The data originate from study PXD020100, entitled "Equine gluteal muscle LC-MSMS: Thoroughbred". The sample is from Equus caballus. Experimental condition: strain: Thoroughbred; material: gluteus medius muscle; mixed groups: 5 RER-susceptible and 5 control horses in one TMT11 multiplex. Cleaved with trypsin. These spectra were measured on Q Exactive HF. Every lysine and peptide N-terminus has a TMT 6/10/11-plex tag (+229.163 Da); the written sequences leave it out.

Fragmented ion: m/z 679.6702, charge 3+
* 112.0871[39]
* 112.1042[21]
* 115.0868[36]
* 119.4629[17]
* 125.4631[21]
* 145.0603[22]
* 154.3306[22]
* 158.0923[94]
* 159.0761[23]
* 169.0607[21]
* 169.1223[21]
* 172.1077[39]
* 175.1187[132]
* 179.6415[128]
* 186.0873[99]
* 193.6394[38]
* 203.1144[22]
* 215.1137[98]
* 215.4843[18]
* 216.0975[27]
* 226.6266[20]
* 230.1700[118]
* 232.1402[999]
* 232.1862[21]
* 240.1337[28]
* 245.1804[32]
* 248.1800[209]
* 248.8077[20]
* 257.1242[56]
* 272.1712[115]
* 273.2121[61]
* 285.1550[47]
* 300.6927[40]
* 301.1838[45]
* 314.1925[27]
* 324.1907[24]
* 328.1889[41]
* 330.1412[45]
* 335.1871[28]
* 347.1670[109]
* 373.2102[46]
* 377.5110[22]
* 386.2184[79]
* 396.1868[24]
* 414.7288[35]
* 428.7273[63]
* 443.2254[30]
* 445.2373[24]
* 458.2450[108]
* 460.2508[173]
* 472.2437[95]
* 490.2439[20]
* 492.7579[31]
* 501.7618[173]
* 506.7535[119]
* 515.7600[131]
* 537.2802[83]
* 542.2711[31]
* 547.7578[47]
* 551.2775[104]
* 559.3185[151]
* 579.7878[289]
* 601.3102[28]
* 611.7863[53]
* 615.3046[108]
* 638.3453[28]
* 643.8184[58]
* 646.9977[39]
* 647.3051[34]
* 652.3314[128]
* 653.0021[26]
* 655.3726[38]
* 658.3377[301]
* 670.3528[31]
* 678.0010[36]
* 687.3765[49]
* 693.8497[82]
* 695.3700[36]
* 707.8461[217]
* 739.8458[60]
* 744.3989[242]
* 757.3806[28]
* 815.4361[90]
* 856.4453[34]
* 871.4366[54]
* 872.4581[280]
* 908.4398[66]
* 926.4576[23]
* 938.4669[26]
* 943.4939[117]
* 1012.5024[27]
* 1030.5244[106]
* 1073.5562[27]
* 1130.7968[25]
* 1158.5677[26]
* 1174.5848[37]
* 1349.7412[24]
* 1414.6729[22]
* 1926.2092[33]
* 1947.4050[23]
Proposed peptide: RM[+15.9949]GEGSGSSAGAGQVLDGR (near certain, 99%)
Mods: oxidation on M2; Molecular formula: C77[13C]4H138N27[15N]O31S; Order taken from the database: M2-S6, G7-S8
Annotation:
175.1187 y1
232.1402 y2
347.1670 y3
460.2508 y4
559.3185 y5
687.3765 y6
744.3989 y7
815.4361 y8
872.4581 y9
943.4939 y10
1030.5244 y11
1174.5848 y13
193.6394 b1++
547.7578 b9++
611.7863 b11++
647.3051 b12++
739.8458 b14++
158.0923 y1-NH3
215.1137 y2-NH3
330.1412 y3-NH3
443.2254 y4-NH3
670.3528 y6-NH3
335.1871 y6-H2O++
655.3726 b4-CH4SO
856.4453 b7-CH4SO
1158.5677 b11-CH4SO
658.3377 prec-CH4SO+++
145.0603 int(GS)
159.0761 int(SA)
186.0873 int(GQ)
216.0975 int(SAG)
257.1242 int(AGQ)
285.1550 int(GQV)
328.1889 int(VLD)
112.0871 imm. R-NH3
230.1700 whole tag